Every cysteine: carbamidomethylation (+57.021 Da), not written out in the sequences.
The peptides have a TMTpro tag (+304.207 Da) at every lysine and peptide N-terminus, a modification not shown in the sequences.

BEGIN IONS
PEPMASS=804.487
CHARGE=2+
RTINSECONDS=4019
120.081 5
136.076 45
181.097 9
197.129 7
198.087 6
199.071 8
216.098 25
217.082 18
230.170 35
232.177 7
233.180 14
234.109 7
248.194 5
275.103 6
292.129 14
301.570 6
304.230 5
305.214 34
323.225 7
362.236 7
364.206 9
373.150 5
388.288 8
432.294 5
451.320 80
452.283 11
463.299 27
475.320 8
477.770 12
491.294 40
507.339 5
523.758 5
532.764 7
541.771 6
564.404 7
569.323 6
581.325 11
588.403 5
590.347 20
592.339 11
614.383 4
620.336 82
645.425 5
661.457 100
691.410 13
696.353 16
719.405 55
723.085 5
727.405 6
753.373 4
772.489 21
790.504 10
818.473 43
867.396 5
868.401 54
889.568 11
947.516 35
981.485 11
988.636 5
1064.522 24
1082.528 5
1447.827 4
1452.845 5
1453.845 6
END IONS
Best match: WEVVEPLK, almost certain
Mods: only the fixed ones
Elemental formula: C64[13C]14H124N12[15N]4O19
Matched intensity: 53%
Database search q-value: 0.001
Protein match: PX domain-containing protein kinase-like protein (Pxk, Q4FZZ1)
Location: 146-153
Precursor neutral mass: 1606.959 Da
Explained peaks: 661.457 -> y3; 620.336 -> b2; 451.320 -> y1; 719.405 -> b3; 818.473 -> b4; 491.294 -> b1; 947.516 -> b5; 305.214 -> intact tag; 463.299 -> a1; 772.489 -> y4-H2O; 691.410 -> a3; 889.568 -> y5; 592.339 -> a2; 790.504 -> y4; 564.404 -> y2; 988.636 -> y6

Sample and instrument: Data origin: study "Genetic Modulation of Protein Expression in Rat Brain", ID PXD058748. The sample is from Rattus norvegicus. Experimental condition: material: whole brain. Proteolytic enzyme: trypsin. MS instrument: Orbitrap Fusion | fragmentation: HCD.